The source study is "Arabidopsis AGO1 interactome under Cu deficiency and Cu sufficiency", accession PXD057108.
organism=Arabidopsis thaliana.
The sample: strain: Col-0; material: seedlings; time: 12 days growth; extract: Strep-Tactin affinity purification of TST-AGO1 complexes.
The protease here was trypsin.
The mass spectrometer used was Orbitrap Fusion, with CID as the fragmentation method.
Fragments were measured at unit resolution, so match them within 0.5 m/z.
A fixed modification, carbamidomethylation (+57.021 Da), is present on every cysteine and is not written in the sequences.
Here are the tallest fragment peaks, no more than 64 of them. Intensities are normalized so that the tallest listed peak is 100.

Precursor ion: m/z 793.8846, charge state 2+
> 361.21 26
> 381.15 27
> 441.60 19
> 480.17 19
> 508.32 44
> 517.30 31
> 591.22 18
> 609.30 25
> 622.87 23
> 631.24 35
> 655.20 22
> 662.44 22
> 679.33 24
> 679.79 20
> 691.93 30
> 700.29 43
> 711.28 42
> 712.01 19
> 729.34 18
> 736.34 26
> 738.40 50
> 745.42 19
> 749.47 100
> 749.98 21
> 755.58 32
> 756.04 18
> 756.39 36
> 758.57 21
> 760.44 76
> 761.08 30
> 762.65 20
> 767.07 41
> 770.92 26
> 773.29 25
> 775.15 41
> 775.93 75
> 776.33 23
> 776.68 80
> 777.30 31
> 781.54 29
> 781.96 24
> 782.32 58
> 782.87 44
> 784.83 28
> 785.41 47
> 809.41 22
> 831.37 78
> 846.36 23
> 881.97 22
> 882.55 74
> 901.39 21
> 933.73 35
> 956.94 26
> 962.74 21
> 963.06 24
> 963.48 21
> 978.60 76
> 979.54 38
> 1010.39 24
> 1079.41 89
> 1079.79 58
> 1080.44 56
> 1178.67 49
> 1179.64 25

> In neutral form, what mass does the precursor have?
First m/z − 1.00728, then × 2: 1585.755 Da.

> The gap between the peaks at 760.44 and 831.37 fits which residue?
They sit 70.93 apart, and that matches alanine (A) (residue mass 71.04).

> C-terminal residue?
Arginine (R).

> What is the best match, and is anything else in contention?
GFGFVTFAENGVADR [99%]

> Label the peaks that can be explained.
y3 +ADR = 361.21; y5 +GV = 517.30; y6 +N = 631.24; y7 +E = 760.44; y8 +A = 831.37; y9 +F = 978.60; y10 +T = 1079.41; y11 +V = 1178.67; y13++ +GF = 691.93; b5 = 508.32; b6 +T = 609.30; b7 +F = 756.39; b6-H2O = 591.22; b8-H2O = 809.41; a5 = 480.17; a4 or y7++ = 381.15; prec-H2O++ = 784.83; y9 isotope = 979.54; y11 isotope = 1179.64

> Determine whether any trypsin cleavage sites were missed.
Zero.

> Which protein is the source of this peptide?
(thale cress) hypothetical protein (AT9943_LOCUS17721, A0A7G2F3V0), residues 309 to 323 (other genes whose proteins hold it: 3).

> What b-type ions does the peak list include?
b5, b6 and b7.

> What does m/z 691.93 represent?
At m/z 691.93 the ion is y13++, which denotes the last 13 residues (GFVTFAENGVADR), charge 2+.